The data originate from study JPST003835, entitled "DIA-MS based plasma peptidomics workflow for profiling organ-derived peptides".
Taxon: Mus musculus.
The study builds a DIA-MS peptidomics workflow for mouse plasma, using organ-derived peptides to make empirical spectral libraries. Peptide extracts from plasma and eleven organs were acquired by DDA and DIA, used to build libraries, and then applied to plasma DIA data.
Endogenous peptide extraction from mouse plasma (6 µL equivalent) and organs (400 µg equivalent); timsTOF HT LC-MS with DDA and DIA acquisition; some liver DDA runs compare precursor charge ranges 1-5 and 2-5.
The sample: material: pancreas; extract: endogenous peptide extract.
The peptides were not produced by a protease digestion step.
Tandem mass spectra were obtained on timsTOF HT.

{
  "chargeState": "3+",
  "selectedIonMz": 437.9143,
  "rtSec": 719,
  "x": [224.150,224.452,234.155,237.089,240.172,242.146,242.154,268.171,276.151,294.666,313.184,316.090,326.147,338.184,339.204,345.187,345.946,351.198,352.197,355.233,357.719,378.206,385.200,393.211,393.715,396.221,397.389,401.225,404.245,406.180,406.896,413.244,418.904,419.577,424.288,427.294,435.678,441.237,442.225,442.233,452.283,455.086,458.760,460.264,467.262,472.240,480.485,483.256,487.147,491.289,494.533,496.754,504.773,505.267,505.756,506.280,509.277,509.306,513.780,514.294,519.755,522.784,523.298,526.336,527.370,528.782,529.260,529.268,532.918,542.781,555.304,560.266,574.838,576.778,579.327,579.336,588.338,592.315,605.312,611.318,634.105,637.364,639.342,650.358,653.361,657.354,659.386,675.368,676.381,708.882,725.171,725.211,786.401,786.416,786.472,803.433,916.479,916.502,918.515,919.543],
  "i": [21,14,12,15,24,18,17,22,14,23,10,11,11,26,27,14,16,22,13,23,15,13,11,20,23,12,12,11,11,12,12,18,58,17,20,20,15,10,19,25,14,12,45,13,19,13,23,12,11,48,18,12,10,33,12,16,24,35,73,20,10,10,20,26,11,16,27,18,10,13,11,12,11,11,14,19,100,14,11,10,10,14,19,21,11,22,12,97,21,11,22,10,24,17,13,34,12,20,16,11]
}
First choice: GPIQLQSPSKEK, secure, 99%
PTMs: none; Intensity explained: 42%; Bond coverage: 10 of 11; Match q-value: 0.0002; Species: Mus musculus
Matched peaks: {"276.151": "y2", "404.245": "y3", "491.289": "y4", "588.338": "y5", "294.666": "y5++", "675.368": "y6", "338.184": "y6++", "803.433": "y7", "916.502": "y8", "458.760": "y8++", "522.784": "y9++", "579.327": "y10++", "418.904": "y11+++", "396.221": "b4", "509.306": "b5", "637.364": "b6", "657.354": "y6-H2O", "786.401": "y7-NH3", "393.211": "y7-H2O++", "513.780": "y9-H2O++", "378.206": "b4-H2O", "240.172": "a3", "313.184": "int(PSK)", "339.204": "int(PIQ)", "355.233": "int(IQL)", "442.225": "int(PSKE)", "452.283": "int(PIQL)"}